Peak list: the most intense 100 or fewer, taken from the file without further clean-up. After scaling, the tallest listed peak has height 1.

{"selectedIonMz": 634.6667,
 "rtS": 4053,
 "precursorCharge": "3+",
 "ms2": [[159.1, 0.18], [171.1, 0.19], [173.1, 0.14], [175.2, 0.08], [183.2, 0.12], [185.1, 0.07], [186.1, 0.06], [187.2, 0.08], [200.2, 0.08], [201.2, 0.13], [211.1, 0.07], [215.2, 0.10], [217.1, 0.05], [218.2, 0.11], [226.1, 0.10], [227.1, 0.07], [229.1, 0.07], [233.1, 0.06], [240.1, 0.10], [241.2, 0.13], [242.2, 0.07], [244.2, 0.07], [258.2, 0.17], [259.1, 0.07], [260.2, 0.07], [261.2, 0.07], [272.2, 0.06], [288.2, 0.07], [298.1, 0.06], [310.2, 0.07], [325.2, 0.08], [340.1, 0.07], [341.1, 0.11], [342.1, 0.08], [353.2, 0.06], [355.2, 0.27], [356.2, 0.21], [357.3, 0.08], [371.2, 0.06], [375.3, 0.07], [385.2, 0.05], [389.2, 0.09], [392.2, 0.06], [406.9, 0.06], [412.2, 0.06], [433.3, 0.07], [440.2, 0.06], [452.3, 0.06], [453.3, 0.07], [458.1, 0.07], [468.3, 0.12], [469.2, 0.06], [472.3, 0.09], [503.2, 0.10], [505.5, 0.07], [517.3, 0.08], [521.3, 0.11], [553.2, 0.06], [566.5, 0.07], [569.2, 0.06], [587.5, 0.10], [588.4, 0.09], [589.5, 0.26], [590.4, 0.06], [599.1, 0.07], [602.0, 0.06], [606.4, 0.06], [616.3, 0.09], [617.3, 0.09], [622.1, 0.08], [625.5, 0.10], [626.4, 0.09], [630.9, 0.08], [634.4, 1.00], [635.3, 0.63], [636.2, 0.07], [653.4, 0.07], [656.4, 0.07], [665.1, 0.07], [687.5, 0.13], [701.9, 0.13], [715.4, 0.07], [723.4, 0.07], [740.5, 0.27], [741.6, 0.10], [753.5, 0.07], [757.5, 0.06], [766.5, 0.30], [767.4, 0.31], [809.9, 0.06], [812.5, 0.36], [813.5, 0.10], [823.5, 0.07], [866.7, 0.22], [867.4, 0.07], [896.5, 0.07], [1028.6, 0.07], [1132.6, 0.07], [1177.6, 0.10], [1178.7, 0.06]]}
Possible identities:
  GLSLSALQDLC(triox)RELHAK [0.85]
Modified residues: trioxidation on C11; Calculated mass: 1900.9677 Da; Share of listed intensity explained: 20%; Backbone bonds with an ion: 11 of 16; Residues whose order the peaks leave open: G1-L2, S5-A6, D9-C11, A16-K17
Fragment matches:
- 218.2: y2
- 355.2: y3
- 468.3: y4
- 753.5: y6
- 1132.6: y9
- 630.9: y10++
- 687.5: y11++
- 766.5: y13++
- 866.7: y15++
- 171.1: b2
- 258.2: b3
- 371.2: b4
- 653.4: b12++
- 200.2: y2-H2O
- 201.2: y2-NH3
- 240.1: b3-H2O
- 353.2: b4-H2O
- 440.2: b5-H2O

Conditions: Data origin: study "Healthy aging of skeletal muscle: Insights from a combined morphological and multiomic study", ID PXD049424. Sample species: Homo sapiens. The sample: material: skeletal muscle biopsy; clinical group: healthy (no neuromuscular disorder); extract: whole tissue protein lysate, tryptic digest. The proteins were cleaved with trypsin. Spectra from Orbitrap Fusion Lumos, fragmentation method HCD. Fragment masses are of low resolution, good to about 0.5 m/z.